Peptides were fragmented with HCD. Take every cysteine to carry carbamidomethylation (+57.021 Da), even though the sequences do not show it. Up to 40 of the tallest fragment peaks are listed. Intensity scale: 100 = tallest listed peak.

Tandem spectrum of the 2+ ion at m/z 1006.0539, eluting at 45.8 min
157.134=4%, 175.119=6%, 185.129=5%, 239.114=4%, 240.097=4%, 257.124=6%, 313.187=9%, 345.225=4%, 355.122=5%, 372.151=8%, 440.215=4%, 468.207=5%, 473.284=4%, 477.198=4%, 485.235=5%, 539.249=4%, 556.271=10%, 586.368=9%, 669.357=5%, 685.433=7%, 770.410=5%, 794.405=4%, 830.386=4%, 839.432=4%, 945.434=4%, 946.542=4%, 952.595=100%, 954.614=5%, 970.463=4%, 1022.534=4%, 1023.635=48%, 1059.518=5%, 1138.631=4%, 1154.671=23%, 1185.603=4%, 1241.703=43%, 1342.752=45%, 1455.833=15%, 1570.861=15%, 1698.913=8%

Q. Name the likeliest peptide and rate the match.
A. ALQQDLTSMAPGLVIQAVR, 0.99

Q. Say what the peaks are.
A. 157.134 a2, 175.119 y1, 185.129 b2, 257.124 internal QQ, 313.187 b3, 345.225 y3, 372.151 internal QQD, 473.284 y4, 485.235 internal LQQD, 539.249 b5-NH3, 556.271 b5, 586.368 y5, 669.357 b6, 685.433 y6, 770.410 b7, 839.432 b8-H2O, 952.595 y9, 970.463 b9-H2O, 1023.635 y10, 1059.518 b10, 1154.671 y11, 1241.703 y12, 1342.752 y13, 1455.833 y14, 1570.861 y15, 1698.913 y16

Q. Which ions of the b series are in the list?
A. b2, b3, b5, b6, b7 and b10.